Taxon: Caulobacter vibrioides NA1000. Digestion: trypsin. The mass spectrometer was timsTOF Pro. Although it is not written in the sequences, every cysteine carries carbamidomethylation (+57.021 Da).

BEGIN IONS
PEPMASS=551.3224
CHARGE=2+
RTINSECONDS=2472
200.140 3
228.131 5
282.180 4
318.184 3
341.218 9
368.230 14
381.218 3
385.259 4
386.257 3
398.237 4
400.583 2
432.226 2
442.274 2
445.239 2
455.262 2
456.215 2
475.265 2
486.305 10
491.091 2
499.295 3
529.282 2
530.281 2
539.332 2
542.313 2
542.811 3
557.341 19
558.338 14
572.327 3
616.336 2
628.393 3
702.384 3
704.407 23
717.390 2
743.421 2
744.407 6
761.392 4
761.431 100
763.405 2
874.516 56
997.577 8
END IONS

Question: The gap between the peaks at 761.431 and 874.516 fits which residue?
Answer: The difference is 113.085, which corresponds to leucine or isoleucine (L/I), residue mass 113.084.

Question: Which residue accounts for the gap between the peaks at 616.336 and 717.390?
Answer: They sit 101.054 apart, and that matches threonine (T) (residue mass 101.048).

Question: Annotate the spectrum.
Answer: y3 +PLR 385.26, y4 +T 486.31, y5 +A 557.34, y6 +F 704.41, y7 +G 761.43, y7 2+ 381.22, y8 +L 874.52, b2 +NL 228.13, b3 +L 341.22, b4 +G 398.24, b6 +FA 616.34, b7 +T 717.39, y3-NH3 368.23, y5-H2O 539.33, y7-H2O 743.42, y7-NH3 744.41, a2 200.14, prec-H2O 2+ 542.31, prec-NH3 2+ 542.81

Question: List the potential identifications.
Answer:
* NLLGFATPLR: very high, 99%